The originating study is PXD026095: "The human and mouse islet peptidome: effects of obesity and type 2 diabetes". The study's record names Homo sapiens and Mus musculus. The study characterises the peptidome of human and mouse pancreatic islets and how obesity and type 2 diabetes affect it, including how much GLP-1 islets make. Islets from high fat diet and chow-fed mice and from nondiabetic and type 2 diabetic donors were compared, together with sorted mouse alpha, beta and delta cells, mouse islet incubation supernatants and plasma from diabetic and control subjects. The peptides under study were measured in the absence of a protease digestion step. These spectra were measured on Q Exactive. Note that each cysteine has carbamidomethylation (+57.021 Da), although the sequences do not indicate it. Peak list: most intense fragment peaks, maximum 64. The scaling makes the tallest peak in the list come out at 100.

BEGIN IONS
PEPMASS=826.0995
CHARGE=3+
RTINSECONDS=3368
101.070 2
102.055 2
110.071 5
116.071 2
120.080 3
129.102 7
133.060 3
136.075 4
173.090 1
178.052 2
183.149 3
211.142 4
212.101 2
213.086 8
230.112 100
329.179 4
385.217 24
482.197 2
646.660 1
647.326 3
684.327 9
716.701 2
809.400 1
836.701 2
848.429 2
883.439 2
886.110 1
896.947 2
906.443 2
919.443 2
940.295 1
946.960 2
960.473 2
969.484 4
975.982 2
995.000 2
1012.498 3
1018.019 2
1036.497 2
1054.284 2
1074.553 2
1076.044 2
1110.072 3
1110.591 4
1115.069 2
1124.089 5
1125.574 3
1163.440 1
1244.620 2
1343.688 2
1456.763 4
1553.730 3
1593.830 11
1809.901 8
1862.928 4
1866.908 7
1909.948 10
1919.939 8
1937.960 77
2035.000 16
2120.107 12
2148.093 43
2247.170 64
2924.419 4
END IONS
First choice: RLDPSDAKFVDVIHTDGAPIVPN 0.99
Modifications: none | Molecular formula: C110H174N30O35 | Error: +0.4 ppm | Bond coverage: 13 of 22 | Protein match: Pancreatic triacylglycerol lipase (PNLIP, P16233) | Protein's organism: Homo sapiens | Order not fixed by the main ion series: R1-D3, P4-D6, A7-D11, T15-D16
Peak annotations: 110.071 (imm(H)); 120.080 (imm(F)); 133.060 (y1); 183.149 (int PI-CO); 211.142 (int PI); 212.101 (y2-H2O); 213.086 (y2-NH3); 230.112 (y2); 329.179 (y3); 385.217 (b3); 684.327 (b6); 883.439 (y9); 896.947 (b16-NH3++); 960.473 (b18-H2O++); 969.484 (b18++); 1018.019 (b19++); 1074.553 (b20++); 1115.069 (b21-H2O++); 1124.089 (b21++); 1244.620 (b11); 1343.688 (b12); 1456.763 (b13); 1593.830 (b14); 1809.901 (b16); 1866.908 (b17); 1919.939 (b18-H2O); 1937.960 (b18); 2035.000 (b19); 2120.107 (a20); 2148.093 (b20); 2247.170 (b21)